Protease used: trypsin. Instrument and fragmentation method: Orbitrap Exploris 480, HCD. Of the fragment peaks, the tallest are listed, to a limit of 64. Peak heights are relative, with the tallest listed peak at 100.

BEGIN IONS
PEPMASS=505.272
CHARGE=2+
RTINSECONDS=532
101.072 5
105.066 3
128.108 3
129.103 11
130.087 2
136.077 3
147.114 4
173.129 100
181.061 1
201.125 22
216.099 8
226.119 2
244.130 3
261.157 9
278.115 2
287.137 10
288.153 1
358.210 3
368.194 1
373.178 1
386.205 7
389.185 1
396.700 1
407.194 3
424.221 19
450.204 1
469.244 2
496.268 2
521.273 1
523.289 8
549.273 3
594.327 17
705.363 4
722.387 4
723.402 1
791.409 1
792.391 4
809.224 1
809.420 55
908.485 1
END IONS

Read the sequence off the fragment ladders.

The precursor has m/z 505.272 and charge 2+, which gives a neutral mass of 1008.529 Da.

y ladder as read from the C-terminus, with water plus a proton (19.018) as the base:
y1 147.114: +128.096 = K
y2 261.157: +114.043 = N
y3 424.221: +163.064 = Y
y4 523.289: +99.068 = V
y5 594.327: +71.038 = A
y6 722.387: +128.060 = Q
y7 809.420: +87.033 = S
y8 908.485: +99.065 = V
MH+ - last y ion: 101.05 = T

b fragments, read from the N-terminus, starting with one proton (1.007):
b2 201.125: +200.118 = possibly L/I + S, or T + V (order not shown)
b3 288.153: +87.028 = S

The peptide comes out as TVSQAVYNK, calculated mass 1008.524 Da.

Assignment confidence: 0.99
Peak assignments: 101.072 is imm Q; 129.103 is y1-H2O; 130.087 is y1-NH3; 136.077 is imm Y; 147.114 is y1; 173.129 is a2; 201.125 is b2; 216.099 is int. SQ; 244.130 is y2-NH3; 261.157 is y2; 278.115 is int. YN; 287.137 is int. SQA; 288.153 is b3; 386.205 is int. VSQA; 396.700 is y7-NH3(2+); 407.194 is y3-NH3; 424.221 is y3; 469.244 is b5-H2O; 496.268 is parent-H2O(2+); 523.289 is y4; 594.327 is y5; 705.363 is y6-NH3; 722.387 is y6; 791.409 is y7-H2O; 792.391 is y7-NH3; 809.420 is y7; 908.485 is y8